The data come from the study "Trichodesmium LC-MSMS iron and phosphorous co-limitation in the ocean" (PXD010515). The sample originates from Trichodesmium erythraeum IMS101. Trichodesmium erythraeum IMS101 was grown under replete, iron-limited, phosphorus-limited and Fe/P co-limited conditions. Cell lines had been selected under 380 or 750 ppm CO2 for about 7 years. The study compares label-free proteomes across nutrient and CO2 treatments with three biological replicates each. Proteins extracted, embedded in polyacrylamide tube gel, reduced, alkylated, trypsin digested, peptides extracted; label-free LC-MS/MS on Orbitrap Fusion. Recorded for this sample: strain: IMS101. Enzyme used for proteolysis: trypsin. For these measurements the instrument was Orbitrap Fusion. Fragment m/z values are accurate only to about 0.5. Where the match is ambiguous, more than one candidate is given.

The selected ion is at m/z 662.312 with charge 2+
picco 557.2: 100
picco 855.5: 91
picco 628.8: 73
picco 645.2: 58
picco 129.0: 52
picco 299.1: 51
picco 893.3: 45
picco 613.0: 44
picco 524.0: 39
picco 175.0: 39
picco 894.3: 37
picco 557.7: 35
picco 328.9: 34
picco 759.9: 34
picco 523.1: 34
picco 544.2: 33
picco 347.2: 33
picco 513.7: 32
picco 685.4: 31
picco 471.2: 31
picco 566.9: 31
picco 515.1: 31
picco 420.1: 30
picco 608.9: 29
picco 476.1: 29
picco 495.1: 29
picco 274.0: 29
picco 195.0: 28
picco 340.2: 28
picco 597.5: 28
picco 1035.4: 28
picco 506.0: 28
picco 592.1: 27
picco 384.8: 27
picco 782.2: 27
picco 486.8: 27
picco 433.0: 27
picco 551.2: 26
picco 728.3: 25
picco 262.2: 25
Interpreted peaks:
* 175.0 = y1 +R
* 262.2 = y2 +S
* 645.2 = y6
* 893.3 = y8 +TF
Interpretation: ETTVTFGNPDSR (fairly confident)
Molecular formula: C55H86N16O22
Explained intensity: 11%
Bonds covered: 4 of 11
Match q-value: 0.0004
Protein match: Uncharacterized protein (Tery_2237, Q112V8)
Location: 52-63
Organism: Trichodesmium erythraeum
Neutral mass: 1322.609 Da